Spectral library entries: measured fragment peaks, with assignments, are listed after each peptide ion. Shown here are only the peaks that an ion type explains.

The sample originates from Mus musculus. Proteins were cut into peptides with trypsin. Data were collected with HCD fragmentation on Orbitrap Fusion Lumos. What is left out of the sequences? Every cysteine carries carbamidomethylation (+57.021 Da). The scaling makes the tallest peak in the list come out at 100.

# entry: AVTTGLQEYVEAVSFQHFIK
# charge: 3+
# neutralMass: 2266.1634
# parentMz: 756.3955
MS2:
171.112 / 54 b2+
204.134 / 16 y3++
242.114 / 19 int(TTG-H2O)
254.149 / 15 b3-H2O+
258.143 / 23 int(AVS)
260.124 / 19 int(TTG)
272.160 / 18 b3+
299.171 / 21 int(GLQ)
407.264 / 20 y3+
453.746 / 16 y7++
544.326 / 41 y4+
906.481 / 100 y7+
1005.545 / 37 y8+
1076.587 / 52 y9+
1205.627 / 79 y10+
1304.692 / 38 y11+
1467.748 / 37 y12+
1468.749 / 42 y12+ isotope
Reliability: 99%

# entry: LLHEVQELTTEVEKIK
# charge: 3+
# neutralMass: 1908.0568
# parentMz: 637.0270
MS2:
199.179 / 23 a2+
364.231 / 20 b3+
388.293 / 22 y3+
425.221 / 22 b7++
493.277 / 29 b4+
517.332 / 24 y4+
616.406 / 36 y5+
720.401 / 28 b6+
745.442 / 49 y6+
846.490 / 63 y7+
849.442 / 100 b7+
947.533 / 81 y8+
Reliability: 99%